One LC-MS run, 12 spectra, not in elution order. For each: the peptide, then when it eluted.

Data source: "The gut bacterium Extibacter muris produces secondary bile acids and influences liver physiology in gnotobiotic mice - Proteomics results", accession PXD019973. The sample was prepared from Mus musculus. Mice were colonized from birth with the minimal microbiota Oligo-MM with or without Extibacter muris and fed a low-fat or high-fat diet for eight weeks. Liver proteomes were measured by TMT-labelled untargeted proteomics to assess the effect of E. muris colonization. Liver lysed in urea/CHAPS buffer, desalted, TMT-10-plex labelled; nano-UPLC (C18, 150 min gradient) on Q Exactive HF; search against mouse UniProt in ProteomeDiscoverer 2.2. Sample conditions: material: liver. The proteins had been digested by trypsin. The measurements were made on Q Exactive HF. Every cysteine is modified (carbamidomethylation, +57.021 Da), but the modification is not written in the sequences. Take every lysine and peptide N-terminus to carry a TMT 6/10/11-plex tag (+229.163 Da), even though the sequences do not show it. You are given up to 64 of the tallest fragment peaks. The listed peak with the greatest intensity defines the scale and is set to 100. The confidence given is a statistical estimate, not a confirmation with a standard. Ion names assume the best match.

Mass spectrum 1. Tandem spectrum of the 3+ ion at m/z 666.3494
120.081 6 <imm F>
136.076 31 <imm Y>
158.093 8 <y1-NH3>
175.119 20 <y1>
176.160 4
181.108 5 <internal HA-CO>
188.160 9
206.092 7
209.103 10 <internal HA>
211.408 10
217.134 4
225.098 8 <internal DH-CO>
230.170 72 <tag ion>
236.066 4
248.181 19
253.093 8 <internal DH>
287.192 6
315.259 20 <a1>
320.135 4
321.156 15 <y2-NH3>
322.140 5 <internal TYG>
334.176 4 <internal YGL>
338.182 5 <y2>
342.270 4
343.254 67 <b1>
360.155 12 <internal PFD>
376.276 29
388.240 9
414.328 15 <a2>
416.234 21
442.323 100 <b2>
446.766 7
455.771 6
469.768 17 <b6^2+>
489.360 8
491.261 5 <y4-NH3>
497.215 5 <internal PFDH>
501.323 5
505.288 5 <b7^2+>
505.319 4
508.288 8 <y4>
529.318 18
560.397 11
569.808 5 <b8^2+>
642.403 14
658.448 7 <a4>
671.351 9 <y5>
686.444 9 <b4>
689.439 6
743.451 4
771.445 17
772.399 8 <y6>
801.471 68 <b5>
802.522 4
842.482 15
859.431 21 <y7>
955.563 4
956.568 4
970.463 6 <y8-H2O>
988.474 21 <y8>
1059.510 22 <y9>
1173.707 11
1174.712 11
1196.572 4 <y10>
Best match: LVPFDHAESTYGLYR
ID confidence: 99%
Probably mixed in: GELLEAIK, charge 2, m/z 665.92; its peaks: 376.276 (y1), 416.234 (b2), 489.360 (y2), 529.318 (b3), 560.397 (y3), 642.403 (b4), 689.439 (y4), 771.445 (b5), 802.522 (y5), 842.482 (b6), 955.563 (b7)
RT: 75.8 min

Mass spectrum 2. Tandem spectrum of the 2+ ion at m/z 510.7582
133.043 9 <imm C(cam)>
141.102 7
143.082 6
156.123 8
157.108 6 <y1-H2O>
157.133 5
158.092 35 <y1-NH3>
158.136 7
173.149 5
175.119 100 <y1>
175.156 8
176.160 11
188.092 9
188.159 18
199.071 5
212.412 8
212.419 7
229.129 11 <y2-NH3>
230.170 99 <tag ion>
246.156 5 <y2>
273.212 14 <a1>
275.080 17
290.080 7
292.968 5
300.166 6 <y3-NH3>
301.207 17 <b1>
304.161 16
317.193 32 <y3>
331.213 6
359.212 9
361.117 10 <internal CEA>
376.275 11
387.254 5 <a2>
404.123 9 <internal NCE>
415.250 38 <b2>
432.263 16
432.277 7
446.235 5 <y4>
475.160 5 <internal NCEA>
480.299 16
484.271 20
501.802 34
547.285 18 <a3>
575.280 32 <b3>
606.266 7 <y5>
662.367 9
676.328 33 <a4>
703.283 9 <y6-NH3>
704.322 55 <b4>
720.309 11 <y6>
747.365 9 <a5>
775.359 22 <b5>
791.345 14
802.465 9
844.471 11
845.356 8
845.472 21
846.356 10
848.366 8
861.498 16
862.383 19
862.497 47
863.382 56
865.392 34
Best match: ANCEAAR
ID confidence: 99%
RT: 14.9 min

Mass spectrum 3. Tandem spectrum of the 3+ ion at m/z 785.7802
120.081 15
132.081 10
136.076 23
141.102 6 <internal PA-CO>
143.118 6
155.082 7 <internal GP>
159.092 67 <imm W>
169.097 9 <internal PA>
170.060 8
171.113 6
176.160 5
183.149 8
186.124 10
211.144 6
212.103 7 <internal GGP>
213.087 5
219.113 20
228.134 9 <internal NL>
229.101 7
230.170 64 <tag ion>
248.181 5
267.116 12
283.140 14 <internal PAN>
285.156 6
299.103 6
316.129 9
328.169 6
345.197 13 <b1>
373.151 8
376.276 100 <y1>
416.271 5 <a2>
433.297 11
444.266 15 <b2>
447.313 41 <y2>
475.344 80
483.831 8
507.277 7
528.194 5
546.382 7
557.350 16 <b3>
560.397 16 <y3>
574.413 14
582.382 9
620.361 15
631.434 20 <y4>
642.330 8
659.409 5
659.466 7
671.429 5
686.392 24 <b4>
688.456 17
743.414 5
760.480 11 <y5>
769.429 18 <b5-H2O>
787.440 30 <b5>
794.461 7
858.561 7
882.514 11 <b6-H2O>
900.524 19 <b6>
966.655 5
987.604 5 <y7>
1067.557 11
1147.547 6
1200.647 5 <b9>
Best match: DVLETLWGGPANLEAIAK
ID confidence: 99%
RT: 110.3 min

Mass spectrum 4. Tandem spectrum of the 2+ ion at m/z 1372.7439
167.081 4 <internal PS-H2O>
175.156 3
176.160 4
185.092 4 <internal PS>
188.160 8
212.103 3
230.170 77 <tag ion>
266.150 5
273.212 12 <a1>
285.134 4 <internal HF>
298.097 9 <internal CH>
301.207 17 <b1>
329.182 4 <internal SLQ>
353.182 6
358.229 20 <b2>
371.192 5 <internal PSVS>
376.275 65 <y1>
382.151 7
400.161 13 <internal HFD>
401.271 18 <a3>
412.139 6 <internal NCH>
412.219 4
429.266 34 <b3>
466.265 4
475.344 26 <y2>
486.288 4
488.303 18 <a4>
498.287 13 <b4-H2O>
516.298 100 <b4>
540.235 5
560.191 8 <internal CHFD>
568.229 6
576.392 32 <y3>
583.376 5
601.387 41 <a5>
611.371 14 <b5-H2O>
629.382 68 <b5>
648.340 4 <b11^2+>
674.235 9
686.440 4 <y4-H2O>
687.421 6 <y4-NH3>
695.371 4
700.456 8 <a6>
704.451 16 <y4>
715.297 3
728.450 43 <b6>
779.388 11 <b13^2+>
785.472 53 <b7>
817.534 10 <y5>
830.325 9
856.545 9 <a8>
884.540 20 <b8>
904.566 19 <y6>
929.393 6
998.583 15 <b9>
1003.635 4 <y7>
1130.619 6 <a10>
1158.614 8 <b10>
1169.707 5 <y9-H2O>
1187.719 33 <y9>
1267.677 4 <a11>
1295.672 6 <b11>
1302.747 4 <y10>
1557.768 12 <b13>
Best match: AGASIVGVNCHFDPSVSLQTVK
ID confidence: 99%
RT: 79.4 min

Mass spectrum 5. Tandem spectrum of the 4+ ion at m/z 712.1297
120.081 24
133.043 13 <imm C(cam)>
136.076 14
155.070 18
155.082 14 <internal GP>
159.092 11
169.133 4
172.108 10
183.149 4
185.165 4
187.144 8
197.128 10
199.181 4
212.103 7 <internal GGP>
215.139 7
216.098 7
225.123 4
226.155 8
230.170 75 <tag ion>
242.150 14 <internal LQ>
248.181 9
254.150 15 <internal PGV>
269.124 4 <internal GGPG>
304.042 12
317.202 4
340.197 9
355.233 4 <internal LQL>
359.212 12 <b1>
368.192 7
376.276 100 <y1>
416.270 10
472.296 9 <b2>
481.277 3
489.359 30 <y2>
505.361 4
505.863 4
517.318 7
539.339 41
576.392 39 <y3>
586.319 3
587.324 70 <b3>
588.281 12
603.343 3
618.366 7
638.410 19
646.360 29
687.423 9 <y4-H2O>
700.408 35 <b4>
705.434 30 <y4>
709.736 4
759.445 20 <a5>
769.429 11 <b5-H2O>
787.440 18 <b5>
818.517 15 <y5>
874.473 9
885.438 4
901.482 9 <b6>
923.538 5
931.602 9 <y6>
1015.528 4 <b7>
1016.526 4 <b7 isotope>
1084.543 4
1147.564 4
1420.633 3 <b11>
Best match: ELDLSNNCMGGPGVLQLLESLK
ID confidence: 90%
RT: 115.8 min

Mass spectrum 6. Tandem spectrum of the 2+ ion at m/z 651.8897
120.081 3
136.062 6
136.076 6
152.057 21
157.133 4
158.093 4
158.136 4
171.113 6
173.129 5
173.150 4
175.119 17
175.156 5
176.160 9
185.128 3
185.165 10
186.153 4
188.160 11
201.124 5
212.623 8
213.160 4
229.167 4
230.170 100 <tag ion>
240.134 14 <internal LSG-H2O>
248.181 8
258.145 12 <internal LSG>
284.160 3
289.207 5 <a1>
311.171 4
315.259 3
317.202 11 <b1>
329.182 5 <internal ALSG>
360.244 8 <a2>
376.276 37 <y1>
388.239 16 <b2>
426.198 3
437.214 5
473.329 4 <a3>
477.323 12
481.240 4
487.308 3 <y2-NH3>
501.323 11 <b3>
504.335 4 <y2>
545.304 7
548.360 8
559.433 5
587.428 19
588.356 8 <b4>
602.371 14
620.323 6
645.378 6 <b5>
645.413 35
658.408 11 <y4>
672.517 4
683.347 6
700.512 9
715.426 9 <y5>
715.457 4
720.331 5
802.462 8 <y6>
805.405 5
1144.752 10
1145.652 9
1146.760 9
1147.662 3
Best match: SALSGPGQK
ID confidence: 99%
RT: 39.8 min

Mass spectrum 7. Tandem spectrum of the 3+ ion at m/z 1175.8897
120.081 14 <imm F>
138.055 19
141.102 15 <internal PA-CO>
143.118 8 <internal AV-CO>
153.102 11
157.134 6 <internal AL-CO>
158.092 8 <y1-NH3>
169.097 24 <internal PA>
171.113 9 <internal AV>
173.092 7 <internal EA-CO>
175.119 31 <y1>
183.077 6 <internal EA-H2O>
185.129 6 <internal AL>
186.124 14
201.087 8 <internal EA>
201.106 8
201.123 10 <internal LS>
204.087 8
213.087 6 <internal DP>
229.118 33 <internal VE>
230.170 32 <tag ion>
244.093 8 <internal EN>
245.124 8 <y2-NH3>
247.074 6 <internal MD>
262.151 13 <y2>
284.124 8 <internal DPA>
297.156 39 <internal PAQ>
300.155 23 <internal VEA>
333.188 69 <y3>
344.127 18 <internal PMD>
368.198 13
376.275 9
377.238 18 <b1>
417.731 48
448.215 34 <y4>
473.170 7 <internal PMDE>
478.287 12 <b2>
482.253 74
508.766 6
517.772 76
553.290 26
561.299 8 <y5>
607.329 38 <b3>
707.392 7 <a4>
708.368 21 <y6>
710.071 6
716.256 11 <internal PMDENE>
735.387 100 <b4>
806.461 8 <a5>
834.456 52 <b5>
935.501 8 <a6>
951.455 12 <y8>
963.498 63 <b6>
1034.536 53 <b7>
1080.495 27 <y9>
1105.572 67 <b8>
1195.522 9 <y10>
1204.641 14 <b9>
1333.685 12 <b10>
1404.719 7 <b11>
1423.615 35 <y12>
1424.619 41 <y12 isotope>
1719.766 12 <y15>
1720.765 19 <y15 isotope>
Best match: FTEQVEAAVEALSSDPAQPMDENEFIDASR
ID confidence: 99%
RT: 114.1 min

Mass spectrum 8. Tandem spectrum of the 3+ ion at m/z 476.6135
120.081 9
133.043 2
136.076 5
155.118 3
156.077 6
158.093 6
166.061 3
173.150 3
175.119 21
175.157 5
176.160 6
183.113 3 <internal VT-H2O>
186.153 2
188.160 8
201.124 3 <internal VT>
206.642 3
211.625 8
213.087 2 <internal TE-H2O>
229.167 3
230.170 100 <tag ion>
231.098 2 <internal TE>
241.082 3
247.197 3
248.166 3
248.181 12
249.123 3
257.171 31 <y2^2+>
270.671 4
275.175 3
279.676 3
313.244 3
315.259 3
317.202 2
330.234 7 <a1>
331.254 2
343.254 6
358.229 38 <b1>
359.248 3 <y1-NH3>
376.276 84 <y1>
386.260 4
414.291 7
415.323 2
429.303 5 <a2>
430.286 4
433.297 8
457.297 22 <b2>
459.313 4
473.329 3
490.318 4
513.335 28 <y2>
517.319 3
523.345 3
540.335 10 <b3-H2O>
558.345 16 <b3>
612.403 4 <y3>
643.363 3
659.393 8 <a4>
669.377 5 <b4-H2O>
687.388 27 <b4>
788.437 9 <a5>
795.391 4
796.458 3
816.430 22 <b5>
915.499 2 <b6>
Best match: QVTEEVHK
ID confidence: 99%
RT: 36.8 min

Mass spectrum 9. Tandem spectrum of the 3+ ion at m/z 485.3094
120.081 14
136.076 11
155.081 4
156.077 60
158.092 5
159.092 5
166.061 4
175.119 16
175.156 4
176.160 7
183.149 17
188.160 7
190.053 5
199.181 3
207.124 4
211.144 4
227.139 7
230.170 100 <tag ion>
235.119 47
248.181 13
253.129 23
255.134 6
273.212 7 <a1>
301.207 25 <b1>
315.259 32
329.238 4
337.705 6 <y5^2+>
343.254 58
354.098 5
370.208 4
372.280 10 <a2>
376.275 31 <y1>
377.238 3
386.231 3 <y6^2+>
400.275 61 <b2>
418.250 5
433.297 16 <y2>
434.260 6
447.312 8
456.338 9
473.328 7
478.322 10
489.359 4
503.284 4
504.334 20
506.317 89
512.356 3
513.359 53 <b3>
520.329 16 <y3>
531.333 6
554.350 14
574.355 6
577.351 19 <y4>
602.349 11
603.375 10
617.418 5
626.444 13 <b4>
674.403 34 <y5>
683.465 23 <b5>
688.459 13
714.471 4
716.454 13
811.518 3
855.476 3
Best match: AVILGPPGSGK
ID confidence: 99%
RT: 63.0 min

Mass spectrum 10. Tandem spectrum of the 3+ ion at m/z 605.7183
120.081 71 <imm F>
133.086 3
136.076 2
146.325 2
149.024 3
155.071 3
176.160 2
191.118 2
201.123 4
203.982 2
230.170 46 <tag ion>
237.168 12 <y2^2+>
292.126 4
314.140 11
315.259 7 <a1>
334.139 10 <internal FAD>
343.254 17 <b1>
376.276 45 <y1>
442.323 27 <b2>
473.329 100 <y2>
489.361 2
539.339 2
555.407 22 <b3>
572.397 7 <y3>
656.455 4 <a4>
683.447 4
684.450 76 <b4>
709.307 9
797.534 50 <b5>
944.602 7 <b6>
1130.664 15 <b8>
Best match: IVLELFADIVPK
ID confidence: 99%
RT: 118.3 min

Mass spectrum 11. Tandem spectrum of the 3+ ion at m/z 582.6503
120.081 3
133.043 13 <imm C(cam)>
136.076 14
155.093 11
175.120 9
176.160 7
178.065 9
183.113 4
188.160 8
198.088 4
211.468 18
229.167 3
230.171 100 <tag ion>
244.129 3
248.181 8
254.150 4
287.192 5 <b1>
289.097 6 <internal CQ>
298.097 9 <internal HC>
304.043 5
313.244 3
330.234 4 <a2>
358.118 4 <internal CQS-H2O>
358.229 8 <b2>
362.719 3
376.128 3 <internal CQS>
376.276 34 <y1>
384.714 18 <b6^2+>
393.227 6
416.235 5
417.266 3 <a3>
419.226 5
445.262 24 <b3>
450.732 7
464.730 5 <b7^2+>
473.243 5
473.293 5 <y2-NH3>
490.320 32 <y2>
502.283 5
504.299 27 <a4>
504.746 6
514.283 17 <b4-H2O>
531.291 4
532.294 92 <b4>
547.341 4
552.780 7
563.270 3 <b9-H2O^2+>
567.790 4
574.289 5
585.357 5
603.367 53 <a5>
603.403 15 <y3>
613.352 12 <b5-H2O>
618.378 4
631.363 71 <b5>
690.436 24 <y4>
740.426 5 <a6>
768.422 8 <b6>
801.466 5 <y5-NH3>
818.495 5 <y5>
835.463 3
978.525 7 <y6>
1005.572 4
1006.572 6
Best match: GASSVHCQSLNK
ID confidence: 99%
RT: 33.6 min

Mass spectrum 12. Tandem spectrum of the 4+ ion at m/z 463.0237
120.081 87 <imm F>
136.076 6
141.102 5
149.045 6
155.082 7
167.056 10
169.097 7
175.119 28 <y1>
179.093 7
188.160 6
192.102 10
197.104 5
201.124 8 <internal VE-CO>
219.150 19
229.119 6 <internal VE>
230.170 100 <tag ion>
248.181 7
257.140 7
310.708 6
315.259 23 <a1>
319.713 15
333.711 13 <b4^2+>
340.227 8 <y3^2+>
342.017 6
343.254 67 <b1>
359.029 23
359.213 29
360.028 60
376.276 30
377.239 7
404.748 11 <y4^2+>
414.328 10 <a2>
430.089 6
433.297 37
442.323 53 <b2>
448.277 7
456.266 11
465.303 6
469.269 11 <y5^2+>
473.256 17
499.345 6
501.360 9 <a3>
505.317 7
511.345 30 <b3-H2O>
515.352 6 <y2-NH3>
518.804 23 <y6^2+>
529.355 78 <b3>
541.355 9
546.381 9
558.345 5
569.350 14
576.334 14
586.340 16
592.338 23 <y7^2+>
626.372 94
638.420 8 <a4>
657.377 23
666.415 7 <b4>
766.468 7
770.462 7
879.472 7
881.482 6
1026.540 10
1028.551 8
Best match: LVSHFVEEFKR
ID confidence: 99%
RT: 73.3 min